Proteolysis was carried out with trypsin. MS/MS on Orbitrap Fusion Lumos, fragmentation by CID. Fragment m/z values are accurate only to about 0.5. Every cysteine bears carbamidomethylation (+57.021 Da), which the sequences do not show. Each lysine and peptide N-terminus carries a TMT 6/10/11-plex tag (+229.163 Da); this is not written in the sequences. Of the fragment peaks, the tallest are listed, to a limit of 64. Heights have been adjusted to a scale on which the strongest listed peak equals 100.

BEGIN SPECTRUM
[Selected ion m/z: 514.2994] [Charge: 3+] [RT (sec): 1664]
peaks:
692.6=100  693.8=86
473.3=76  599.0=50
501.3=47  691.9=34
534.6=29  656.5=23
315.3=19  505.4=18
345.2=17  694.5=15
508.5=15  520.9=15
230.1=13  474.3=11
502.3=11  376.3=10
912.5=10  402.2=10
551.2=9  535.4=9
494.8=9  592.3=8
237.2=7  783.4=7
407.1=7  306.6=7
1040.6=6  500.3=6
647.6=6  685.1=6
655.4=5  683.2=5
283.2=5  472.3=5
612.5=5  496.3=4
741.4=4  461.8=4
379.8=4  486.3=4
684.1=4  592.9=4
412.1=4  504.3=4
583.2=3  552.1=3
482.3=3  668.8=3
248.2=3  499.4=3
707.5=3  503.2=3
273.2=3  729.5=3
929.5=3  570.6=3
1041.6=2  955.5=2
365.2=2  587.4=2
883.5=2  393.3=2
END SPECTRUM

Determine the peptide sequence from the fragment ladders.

The precursor has m/z 514.2994 and charge 3+, which gives a neutral mass of 1539.876 Da.

y ions in order from the C-terminus, measured from water plus a proton (19.018):
y1 376.3: +357.3 = K(+229.16)
y2 473.3: +97.0 = P
y? 1040.6: +567.3 = a gap, not read here
The last y ion falls 500.3 short of MH+, which corresponds to a gap that could be D + R, after taking off the terminal +229.16

Reading the b ions from the N-terminus, with a proton (1.007) as the start:
b1 345.2: +344.2 = D with the terminal +229.16
b2 402.2: +57.0 = G
b3 501.3: +99.1 = V
b5 655.4: +154.1 = a gap that could be G + P
b6 783.4: +128.0 = Q
b7 912.5: +129.1 = E
Whole peptide (MH+, less water) minus the last b ion: 610.4 = a gap, not read here

Joining the ladders at b 912.5 and y 473.3: 156.1 = R

What the steps support is DGV[gap 154.1]QERPK; they leave the rest open.

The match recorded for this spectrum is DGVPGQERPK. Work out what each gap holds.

154.1 Da is PG, whose residues add up to 154.074.
Calculated mass 1539.877 Da; observed 1539.876 Da.

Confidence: confident
Peak labels:
473.3,y(2)
599.0,y(9)++
501.3,b(3)
534.6,b(8)++
315.3,y(3)++ or y(6)+++
345.2,b(1)
508.5,prec-H2O+++
520.9,y(7)++
474.3,y(2) 13C
502.3,b(3) 13C
376.3,y(1)
912.5,b(7)
402.2,b(2)
237.2,y(2)++
783.4,b(6)
1040.6,y(7)
655.4,b(5)
472.3,y(6)++
741.4,y(4)-NH3
1041.6,y(7) 13C